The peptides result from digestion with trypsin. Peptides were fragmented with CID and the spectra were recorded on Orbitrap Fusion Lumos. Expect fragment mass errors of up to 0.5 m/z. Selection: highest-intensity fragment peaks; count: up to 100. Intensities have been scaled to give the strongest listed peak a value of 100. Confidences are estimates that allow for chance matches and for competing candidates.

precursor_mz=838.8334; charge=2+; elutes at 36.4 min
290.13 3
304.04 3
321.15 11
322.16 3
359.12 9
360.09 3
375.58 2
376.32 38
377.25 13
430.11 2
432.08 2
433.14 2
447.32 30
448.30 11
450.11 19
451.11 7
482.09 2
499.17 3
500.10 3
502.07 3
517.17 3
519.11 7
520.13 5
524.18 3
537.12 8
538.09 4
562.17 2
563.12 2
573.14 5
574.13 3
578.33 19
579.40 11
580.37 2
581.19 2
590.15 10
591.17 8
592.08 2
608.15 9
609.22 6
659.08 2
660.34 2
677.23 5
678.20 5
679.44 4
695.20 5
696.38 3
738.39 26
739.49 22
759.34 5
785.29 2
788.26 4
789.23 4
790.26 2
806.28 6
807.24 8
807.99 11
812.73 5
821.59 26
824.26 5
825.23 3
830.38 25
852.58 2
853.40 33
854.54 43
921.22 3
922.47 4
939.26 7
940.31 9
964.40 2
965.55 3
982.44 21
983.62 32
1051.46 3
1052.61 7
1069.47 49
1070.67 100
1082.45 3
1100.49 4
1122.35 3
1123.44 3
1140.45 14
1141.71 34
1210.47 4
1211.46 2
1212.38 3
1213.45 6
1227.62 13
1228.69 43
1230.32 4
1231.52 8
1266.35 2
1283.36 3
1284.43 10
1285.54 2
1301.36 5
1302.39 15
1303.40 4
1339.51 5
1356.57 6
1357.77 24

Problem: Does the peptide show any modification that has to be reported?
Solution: Yep: carbamidomethylation on C1, carbamidomethylation on C2, carbamidomethylation on C9 and a TMT 6/10/11-plex tag on K12.

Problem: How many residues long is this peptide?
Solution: The peptide is 12 residues long.

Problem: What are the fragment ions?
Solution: 376.32 y1 +K(tmt), 447.32 y2 +A, 578.33 y3 +M, 738.39 y4 +C(cam), 853.40 y5 +D, 982.44 y6 +E, 1069.47 y7 +S, 1140.45 y8 +A, 1227.62 y9 +S, 1356.57 y10 +E, 321.15 b2 +C(cam)C(cam), 450.11 b3 +E, 537.12 b4 +S, 608.15 b5 +A, 695.20 b6 +S, 824.26 b7 +E, 939.26 b8 +D, 1230.32 b10 +C(cam)M, 1301.36 b11 +A, 964.40 y6-H2O, 1051.46 y7-H2O, 1123.44 y8-NH3, 432.08 b3-H2O, 519.11 b4-H2O, 590.15 b5-H2O, 677.23 b6-H2O, 806.28 b7-H2O, 921.22 b8-H2O, 1212.38 b10-H2O, 1283.36 b11-H2O, 377.25 y1 isotope, 448.30 y2 isotope, 451.11 b3 isotope, 825.23 b7 isotope

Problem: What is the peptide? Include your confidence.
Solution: C(cam)C(cam)ESASEDC(cam)MAK(tmt) - near certain, 99%

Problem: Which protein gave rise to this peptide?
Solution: Vitamin D-binding protein (GC, P02774), residues 265 to 276.